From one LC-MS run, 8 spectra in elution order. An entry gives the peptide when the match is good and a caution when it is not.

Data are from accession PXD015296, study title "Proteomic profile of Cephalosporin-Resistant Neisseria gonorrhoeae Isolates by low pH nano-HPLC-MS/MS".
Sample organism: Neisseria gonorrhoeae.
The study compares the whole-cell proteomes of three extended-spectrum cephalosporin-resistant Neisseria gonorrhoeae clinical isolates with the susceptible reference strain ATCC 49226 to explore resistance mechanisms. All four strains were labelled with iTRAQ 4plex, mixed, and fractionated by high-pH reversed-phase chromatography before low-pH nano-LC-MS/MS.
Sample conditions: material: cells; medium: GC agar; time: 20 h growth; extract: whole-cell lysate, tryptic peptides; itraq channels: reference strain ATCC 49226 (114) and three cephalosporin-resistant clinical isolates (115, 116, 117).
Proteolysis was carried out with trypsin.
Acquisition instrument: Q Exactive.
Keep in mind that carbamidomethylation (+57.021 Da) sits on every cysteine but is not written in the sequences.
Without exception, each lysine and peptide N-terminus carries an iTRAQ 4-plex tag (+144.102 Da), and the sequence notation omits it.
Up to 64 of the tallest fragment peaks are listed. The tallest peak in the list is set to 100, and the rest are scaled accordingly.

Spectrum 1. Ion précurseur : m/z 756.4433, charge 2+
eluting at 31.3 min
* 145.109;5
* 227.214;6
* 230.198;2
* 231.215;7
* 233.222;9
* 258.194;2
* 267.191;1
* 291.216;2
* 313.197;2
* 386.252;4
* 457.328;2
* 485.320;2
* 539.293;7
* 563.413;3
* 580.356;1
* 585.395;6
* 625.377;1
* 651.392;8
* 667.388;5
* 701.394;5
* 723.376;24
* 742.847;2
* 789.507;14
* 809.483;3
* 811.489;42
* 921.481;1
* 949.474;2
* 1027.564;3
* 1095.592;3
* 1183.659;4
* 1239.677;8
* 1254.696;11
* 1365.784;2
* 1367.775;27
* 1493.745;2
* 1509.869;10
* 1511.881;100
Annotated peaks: 291.22 (y1 +K), 563.41 (y2 +K), 789.51 (y4 +PE), 1027.56 (y6 +TD[Cation:Na]), 1183.66 (y8 +GV), 1254.70 (y9 +A), 258.19 (b1 +L), 386.25 (b3 +AG), 485.32 (b4 +V), 723.38 (b6 +TD[Cation:Na]), 949.47 (b8 +PE), 230.20 (a1), 457.33 (a4), 921.48 (a8), 1511.88 (prec), 145.11 (whole tag)
Matches:
1. LAGVTDPEKK, carrying a sodium ion in place of a proton (+21.982 Da) at an undetermined site | probable
Organism: Neisseria gonorrhoeae

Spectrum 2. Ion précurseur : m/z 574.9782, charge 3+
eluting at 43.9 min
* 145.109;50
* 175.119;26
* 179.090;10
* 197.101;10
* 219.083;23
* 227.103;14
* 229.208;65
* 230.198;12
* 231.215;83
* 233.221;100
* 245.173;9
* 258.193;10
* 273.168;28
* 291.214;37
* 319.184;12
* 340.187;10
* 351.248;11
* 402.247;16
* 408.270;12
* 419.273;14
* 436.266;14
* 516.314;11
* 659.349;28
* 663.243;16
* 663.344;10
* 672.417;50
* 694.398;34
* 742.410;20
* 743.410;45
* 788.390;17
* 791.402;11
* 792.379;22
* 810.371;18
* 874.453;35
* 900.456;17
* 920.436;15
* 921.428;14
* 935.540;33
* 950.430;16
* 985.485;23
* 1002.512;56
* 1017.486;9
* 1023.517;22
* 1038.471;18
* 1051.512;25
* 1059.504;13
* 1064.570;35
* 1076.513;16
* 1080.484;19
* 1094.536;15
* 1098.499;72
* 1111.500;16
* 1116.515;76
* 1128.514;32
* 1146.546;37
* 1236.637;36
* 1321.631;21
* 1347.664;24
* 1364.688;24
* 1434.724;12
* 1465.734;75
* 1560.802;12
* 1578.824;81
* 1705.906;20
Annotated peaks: 291.21 (y1 +K), 419.27 (y2 +Q), 672.42 (y5 +PGV), 1236.64 (y10), 1364.69 (y11 +Q), 1465.73 (y12 +T), 258.19 (b1 +L), 659.35 (b5), 810.37 (b6 +E[Cation:Na]), 1051.51 (b8 +LQ), 402.25 (y2-17), 1347.66 (y11-17), 230.20 (a1), 1023.52 (a8), 145.11 (whole tag)
Matches:
1. LTQGDELQPGVQK plus a sodium ion in place of a proton (+21.982 Da), site not determined | probable
Organism: Neisseria gonorrhoeae

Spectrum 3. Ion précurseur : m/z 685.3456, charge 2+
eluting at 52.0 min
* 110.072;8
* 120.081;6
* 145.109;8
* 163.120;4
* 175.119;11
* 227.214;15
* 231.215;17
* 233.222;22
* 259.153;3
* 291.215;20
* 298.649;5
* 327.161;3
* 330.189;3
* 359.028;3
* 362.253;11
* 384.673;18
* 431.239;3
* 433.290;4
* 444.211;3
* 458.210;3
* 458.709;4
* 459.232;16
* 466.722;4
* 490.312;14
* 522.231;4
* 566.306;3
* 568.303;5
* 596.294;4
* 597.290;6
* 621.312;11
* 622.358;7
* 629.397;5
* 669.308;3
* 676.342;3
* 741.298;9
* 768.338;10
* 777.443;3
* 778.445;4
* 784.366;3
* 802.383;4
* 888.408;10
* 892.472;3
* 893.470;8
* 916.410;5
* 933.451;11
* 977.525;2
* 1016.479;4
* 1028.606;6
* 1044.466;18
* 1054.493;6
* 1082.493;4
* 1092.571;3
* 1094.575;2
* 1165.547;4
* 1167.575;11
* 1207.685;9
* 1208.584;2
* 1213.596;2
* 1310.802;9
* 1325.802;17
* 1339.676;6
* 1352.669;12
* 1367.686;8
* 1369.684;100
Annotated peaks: none
Matches: unassigned

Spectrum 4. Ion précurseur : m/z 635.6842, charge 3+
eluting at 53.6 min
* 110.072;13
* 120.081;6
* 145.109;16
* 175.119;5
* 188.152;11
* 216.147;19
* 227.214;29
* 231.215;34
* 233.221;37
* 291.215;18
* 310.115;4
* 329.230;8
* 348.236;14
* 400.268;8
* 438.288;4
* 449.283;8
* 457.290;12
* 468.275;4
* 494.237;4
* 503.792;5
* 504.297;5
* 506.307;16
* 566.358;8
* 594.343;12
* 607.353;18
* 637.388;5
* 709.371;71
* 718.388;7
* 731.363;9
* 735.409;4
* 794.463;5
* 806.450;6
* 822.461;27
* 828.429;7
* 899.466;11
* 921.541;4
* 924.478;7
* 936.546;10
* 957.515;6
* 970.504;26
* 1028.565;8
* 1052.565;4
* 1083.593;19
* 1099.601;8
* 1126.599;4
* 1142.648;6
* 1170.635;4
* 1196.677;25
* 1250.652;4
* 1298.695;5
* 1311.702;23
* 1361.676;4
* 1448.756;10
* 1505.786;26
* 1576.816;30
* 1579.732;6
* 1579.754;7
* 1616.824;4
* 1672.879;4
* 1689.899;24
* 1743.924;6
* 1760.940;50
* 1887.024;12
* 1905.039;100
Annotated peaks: none
Matches: none found

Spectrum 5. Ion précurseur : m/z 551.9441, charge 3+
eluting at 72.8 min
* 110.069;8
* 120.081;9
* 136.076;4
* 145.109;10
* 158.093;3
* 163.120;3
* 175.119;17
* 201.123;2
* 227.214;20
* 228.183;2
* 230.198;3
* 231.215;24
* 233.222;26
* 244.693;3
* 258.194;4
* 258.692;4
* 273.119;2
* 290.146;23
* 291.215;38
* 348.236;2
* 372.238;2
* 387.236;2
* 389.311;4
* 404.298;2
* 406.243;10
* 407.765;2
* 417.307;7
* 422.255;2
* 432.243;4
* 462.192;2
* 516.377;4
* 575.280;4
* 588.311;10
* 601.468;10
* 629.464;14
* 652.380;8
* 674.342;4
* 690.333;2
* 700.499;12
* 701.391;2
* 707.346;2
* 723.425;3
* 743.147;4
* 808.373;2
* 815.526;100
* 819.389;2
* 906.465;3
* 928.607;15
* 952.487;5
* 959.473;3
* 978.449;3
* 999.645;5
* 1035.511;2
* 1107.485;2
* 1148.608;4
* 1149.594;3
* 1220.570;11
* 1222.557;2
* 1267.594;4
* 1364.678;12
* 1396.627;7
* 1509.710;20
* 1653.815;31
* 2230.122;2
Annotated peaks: 175.12 (y1 +R), 290.15 (y2 +D), 462.19 (y4 +GD), 575.28 (y5 +L), 674.34 (y6 +V), 1267.59 (y11), 1396.63 (y12 +E), 258.19 (b1 +L), 387.24 (b2 +E), 588.31 (b4 +SN), 701.39 (b5 +L), 1364.68 (b11), 158.09 (y1-17), 273.12 (y2-17), 230.20 (a1), 1653.82 (prec), 145.11 (whole tag)
Matches:
1. LESNLQEVLGDDR + a sodium ion in place of a proton (+21.982 Da) (site open) | probable

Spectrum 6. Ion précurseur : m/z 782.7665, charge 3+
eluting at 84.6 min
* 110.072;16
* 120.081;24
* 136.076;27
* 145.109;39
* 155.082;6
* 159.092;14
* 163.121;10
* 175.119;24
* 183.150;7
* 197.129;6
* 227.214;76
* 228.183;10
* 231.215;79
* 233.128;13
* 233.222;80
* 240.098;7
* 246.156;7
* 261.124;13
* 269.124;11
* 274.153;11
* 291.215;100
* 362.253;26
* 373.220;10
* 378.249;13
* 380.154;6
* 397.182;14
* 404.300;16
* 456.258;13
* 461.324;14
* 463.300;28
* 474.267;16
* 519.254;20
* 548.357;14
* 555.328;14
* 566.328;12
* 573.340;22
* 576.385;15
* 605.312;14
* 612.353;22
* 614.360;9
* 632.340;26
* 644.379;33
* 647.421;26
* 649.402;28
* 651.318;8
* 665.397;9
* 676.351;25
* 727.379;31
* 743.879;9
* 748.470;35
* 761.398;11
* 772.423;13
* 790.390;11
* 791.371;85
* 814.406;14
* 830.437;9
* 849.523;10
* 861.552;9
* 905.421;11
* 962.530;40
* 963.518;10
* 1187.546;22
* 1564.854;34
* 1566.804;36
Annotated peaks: 291.22 (y1 +K), 378.25 (y2 +S), 612.35 (y4 +SF), 727.38 (y5 +N[Deamidated]), 814.41 (y6 +S), 962.53 (b6), 120.08 (imm F), 145.11 (whole tag)
Matches:
1. KAVEMDLPLFVSN[Deamidated]SFSK via the M+1 peak | unlikely

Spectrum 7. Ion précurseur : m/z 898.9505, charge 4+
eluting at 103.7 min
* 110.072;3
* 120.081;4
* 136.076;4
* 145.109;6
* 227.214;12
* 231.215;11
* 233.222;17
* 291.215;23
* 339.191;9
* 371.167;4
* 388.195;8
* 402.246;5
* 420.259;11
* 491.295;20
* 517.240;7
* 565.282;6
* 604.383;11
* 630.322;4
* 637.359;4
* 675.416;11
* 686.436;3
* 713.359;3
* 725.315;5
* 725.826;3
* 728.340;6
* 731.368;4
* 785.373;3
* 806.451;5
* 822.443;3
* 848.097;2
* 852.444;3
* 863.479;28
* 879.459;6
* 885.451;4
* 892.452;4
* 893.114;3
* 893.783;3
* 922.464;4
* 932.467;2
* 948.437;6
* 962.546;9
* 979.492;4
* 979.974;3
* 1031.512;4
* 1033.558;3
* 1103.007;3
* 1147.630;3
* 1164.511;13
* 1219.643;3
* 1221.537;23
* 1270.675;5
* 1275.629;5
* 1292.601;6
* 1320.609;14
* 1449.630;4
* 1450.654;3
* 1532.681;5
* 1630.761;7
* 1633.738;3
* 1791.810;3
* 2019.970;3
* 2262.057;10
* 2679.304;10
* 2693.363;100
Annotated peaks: 291.22 (y1 +K), 420.26 (y2 +E), 491.30 (y3 +A), 604.38 (y4 +L), 675.42 (y5 +A), 806.45 (y6 +M), 863.48 (y7 +G), 962.55 (y8 +V), 1147.63 (y10 +NA), 339.19 (b2 +GH), 565.28 (b4 +PE), 728.34 (b5 +Y), 785.37 (b6 +G), 948.44 (b7 +Y), 1164.51 (b9 +TD), 1221.54 (b10 +G), 1320.61 (b11 +V), 1449.63 (b12 +E), 725.32 (b12^2+), 2019.97 (b18), 1103.01 (b20^2+ +GQ), 2262.06 (b21 +G), 402.25 (y2-18), 1532.68 (b13-18), 1633.74 (b14-18), 1791.81 (b16-18), 1292.60 (a11), 110.07 (imm H), 136.08 (imm Y), 145.11 (whole tag)
Matches:
1. GHPEYGYTDGVETTTGPLGQGIANAVGMALAEK | confident
Error: -0.8 ppm
Cleavages seen: 21 of 32
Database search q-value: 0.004
Organism: Neisseria gonorrhoeae
Residues whose order the peaks leave open: G1-H2, P3-E4, T8-D9, T13-L18, G19-Q20, I22-A23, N24-A25

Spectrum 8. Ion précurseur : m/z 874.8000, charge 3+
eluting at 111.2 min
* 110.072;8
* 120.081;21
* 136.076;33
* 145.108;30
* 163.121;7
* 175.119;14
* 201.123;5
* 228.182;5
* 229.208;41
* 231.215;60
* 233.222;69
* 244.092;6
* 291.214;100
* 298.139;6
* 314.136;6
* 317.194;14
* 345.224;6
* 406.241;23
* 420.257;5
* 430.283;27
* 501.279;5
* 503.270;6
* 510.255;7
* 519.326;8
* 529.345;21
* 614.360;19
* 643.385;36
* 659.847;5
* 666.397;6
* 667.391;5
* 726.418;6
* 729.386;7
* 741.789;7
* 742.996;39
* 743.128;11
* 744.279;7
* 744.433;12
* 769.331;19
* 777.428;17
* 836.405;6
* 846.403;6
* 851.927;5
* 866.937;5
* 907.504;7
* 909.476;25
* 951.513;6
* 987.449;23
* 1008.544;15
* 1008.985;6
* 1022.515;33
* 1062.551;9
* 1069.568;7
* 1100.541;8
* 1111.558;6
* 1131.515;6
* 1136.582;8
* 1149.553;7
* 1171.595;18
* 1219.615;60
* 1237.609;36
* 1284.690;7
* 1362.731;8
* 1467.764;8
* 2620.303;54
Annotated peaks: 291.21 (y1 +K), 406.24 (y2 +D), 519.33 (y3 +I), 666.40 (y4 +F), 909.48 (y6 +DQ), 1008.54 (y7 +V), 1171.60 (y8 +Y), 1284.69 (y9 +L), 317.19 (b2 +AT), 430.28 (b3 +L), 529.35 (b4 +V), 643.39 (b5 +N), 744.43 (b6 +T), 907.50 (b7 +Y), 1022.52 (b8 +D), 1136.58 (b9 +N), 1237.61 (b10 +T), 777.43 (y5-17), 1467.76 (y11-17), 726.42 (b6-18), 1219.62 (b10-18), 201.12 (TV internal), 244.09 (DQ internal), 120.08 (imm F), 136.08 (imm Y), 145.11 (whole tag)
Matches:
1. ATLVNTYDNTVLYVDQFIDK via the M+2 peak | confident
Cleavages seen: 17 of 19
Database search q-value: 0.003
Residues whose order the peaks leave open: A1-T2, D15-Q16